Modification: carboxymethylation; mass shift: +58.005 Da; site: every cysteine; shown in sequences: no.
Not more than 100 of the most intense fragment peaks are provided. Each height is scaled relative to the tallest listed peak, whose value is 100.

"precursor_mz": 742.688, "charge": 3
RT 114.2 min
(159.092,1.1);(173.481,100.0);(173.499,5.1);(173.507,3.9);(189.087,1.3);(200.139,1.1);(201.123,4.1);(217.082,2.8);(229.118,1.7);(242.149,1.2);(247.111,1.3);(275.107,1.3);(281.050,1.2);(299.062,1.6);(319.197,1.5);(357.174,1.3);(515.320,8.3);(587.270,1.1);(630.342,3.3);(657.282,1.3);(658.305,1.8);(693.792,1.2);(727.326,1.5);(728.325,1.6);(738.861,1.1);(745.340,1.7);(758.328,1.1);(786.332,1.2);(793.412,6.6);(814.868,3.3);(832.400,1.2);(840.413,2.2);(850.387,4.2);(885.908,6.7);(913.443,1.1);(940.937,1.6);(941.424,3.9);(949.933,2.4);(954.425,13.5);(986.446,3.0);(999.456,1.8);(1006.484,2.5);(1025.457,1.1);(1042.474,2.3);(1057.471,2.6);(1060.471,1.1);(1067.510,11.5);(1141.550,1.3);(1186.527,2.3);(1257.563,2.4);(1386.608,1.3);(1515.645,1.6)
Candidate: DLQTEASLDSVLCYDPVTAK (99%)
Mods: only the fixed ones
Chemical formula: C95H152N22O37S
Calculated monoisotopic mass: 2225.0409 Da
Neutral mass: 2225.042 Da
Residues the ladder does not order: D1-L2, T4-E5, L8-S10, P16-V17, T18-K20
Annotation:
mz,ion
319.197,y3 +TAK
515.320,y5 +PV
630.342,y6 +D
793.412,y7 +Y
954.425,y8 +C
1067.510,y9 +L
999.456,y18++
229.118,b2 +DL
357.174,b3 +Q
587.270,b5 +TE
658.305,b6 +A
745.340,b7 +S
1060.471,b10 +LDS
200.139,y2-H2O
727.326,b7-H2O
840.413,b8-H2O
1042.474,b10-H2O
1141.550,b11-H2O
201.123,a2

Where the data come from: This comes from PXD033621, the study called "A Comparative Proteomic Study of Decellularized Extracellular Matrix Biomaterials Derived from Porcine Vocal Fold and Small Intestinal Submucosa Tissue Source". Origin (species): Sus scrofa. Recorded for this sample: material: vocal fold; treatment: native (not decellularized). Proteins were digested with trypsin. Spectrometer: Orbitrap Fusion.